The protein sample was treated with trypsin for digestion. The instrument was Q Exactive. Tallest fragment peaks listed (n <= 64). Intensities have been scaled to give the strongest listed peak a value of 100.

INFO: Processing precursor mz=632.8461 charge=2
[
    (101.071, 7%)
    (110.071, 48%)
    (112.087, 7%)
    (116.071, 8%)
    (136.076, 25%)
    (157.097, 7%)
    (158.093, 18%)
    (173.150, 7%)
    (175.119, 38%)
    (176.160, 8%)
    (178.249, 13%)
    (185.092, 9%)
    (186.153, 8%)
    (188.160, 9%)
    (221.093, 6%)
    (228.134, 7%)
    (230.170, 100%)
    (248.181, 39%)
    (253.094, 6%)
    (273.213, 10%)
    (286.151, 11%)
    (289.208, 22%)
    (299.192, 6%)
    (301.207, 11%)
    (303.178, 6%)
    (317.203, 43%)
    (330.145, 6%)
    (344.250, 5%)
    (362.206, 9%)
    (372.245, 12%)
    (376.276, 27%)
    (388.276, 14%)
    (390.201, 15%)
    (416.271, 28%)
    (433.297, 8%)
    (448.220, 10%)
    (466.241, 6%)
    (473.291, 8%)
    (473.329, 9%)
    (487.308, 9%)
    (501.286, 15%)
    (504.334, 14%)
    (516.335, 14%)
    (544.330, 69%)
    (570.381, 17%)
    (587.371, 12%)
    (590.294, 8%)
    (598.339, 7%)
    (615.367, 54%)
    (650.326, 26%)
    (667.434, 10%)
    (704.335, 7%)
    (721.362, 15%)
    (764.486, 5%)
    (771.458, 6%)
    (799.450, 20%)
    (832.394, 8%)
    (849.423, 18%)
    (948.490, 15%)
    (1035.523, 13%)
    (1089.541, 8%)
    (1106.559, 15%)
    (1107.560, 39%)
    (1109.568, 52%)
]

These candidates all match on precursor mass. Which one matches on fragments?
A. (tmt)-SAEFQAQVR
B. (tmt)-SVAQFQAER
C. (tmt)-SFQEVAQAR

B; (tmt)-SVAQFQAER.

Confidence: 0.95
Annotation:
101.07: Q immonium
112.09: R-NH3 immonium
158.09: y1-NH3
175.12: y1
230.17: tag ion
286.15: y2-H2O
289.21: a1
317.20: b1
388.28: a2
416.27: b2
487.31: b3
587.37: a4
598.34: b4-NH3
615.37: b4
650.33: y5
832.39: y7-NH3
849.42: y7
948.49: y8